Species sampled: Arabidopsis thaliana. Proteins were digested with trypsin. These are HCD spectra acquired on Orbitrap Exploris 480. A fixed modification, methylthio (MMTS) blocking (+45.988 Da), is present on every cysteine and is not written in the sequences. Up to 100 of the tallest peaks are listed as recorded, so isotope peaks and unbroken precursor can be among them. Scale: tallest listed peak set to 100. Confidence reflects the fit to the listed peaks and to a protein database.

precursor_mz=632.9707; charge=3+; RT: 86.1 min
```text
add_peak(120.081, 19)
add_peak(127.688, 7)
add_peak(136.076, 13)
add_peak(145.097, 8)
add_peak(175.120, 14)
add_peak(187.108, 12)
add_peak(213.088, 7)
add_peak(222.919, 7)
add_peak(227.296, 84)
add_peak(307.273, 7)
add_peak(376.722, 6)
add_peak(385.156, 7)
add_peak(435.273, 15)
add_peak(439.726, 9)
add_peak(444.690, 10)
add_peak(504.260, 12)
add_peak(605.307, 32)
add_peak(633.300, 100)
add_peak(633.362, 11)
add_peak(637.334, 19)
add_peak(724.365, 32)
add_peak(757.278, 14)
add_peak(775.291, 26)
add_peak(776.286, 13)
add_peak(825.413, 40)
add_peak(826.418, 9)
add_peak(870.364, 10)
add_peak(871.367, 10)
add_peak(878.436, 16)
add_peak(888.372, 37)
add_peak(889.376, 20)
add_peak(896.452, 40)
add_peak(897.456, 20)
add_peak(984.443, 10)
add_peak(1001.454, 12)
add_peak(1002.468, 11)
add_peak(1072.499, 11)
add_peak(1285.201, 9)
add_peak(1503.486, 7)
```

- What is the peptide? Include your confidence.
  ECQRPDLLATSSDFLR
Probability correct: 99%
Alternative assignments: none

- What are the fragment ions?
  175.120: y1
435.273: y3
637.334: y5
724.365: y6
825.413: y7
896.452: y8
775.291: b6
888.372: b7
444.690: b7++
1001.454: b8
1072.499: b9
878.436: y8-H2O
439.726: y8-H2O++
757.278: b6-H2O
870.364: b7-H2O
213.088: internal PD
120.081: imm F
826.418: y7 M+1
871.367: b7-H2O M+1
889.376: b7 M+1
897.456: y8 M+1

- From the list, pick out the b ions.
  b6, b7, b8 and b9.

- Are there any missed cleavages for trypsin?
  None present.